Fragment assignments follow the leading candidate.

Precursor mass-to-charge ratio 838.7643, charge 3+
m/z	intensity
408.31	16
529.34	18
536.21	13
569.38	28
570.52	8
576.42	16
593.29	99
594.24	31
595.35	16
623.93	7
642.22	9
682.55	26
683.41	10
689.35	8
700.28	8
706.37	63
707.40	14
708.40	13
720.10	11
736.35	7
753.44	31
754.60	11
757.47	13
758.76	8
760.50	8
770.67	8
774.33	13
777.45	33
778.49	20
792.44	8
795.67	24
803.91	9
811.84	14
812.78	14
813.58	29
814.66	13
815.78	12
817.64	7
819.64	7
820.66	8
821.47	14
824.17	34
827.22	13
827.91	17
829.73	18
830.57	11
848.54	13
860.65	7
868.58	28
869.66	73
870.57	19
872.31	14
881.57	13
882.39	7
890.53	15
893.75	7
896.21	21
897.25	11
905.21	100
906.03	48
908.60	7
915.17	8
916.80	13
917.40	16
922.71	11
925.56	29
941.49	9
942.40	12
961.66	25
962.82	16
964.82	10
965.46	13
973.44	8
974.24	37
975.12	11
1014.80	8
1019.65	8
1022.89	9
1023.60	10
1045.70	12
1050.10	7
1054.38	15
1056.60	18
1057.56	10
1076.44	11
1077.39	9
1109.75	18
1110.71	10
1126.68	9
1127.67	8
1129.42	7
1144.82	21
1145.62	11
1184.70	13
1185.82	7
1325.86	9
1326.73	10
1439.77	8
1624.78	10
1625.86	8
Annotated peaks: 905.21 b19^2+; 593.29 y5; 869.66 b18^2+; 706.37 y6; 824.17 y16^2+; 777.45 y7; 594.24 y5 13C; 753.44 b8; 925.56 b10; 569.38 b6; 868.58 b9; 682.55 b7; 961.66 b20^2+; 795.67 y15^2+; 1144.82 y23^2+; 896.21 b19-H2O^2+; 778.49 y7 13C; 408.31 y3; 890.53 y8; 1054.38 b22^2+; 707.40 y6 13C; 536.21 y4; 881.57 y17^2+; 1184.70 b24^2+; 720.10 b15^2+; 754.60 b8 13C; 1624.78 b17; 683.41 b7 13C; 803.91 b17-H2O^2+; 1325.86 b14; 1019.65 y9; 689.35 y6-NH3; 760.50 y7-NH3; 973.44 y19^2+; 570.52 b6 13C; 1625.86 b17 13C; 860.65 b18-H2O^2+
Hits:
#1 IIAGDVLADGPSTDLGELALGQNM[+15.9949]K [50%]
#2 ILAGDVLADGPSTDLGELALGQNM[+15.9949]K [50%]
I/L variants: identical fragment masses.
Observed mass: 2513.271 Da

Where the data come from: The study's record names Bathymodiolus thermophilus and Bathymodiolus azoricus. Digested with trypsin. MS2 resolution: low (0.5 m/z tolerance).